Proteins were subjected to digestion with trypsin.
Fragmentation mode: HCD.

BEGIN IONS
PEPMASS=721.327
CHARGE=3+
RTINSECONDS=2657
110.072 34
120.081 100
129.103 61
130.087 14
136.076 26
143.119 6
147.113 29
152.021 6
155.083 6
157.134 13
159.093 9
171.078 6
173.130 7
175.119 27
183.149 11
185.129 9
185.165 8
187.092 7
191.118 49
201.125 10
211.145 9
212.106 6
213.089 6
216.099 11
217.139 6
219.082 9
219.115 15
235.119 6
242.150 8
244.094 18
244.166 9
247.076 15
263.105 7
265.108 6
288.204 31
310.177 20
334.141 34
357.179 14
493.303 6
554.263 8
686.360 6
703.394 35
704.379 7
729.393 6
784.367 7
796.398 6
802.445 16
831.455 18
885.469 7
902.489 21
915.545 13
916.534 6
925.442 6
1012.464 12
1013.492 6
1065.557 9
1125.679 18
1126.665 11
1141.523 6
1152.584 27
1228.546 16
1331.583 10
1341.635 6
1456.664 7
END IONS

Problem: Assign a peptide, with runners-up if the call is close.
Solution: AFDMIQDLSESENKEDYK (confident)

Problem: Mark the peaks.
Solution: 120.081: immonium F; 129.103: y1-H2O; 130.087: y1-NH3; 136.076: immonium Y; 147.113: y1; 191.118: a2; 219.115: b2; 310.177: y2; 334.141: b3; 357.179: int IQD; 796.398: y6; 925.442: y7; 1012.464: y8; 1141.523: y9; 1228.546: y10; 1341.635: y11; 1456.664: y12

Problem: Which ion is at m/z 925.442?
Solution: m/z 925.442, ion y7, the last 7 residues (ENKEDYK), charge 1+.

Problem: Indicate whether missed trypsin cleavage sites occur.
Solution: n = 1; after K14.